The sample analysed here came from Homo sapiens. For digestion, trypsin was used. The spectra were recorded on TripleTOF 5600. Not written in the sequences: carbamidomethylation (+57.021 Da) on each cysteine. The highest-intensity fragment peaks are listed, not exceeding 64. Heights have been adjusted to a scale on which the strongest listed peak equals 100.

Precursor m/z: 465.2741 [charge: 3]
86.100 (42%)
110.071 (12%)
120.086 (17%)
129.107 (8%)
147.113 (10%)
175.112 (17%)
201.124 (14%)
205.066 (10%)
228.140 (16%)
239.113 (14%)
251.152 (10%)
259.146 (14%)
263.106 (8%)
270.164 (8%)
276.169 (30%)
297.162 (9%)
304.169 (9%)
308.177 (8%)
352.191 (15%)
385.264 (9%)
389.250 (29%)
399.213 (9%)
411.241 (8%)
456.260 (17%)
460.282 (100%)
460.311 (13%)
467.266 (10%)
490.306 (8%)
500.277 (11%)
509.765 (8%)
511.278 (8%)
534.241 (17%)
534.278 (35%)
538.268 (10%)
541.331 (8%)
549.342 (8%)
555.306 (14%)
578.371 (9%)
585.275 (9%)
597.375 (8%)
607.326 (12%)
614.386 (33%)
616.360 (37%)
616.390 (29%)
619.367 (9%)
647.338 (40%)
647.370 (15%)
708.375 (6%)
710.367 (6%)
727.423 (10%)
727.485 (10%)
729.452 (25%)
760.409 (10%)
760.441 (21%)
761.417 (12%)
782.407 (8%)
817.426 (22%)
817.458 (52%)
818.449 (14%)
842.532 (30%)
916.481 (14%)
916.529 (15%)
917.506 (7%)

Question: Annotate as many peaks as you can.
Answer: 276.17 = y2 | 389.25 = y3 | 460.28 = y4 | 729.45 = y7 | 842.53 = y8 | 490.31 = y9++ | 597.38 = y11++ | 534.28 = b5-H2O | 647.34 = b6-H2O | 760.44 = b7-H2O | 817.46 = b8-H2O | 916.53 = b9-H2O | 110.07 = Imm-H

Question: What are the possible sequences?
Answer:
1. EAITHLLGVALTR | 99%

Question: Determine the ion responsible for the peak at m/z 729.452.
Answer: The ion y7 gives the peak at m/z 729.452; it corresponds to the last 7 residues (LGVALTR), charge 1+.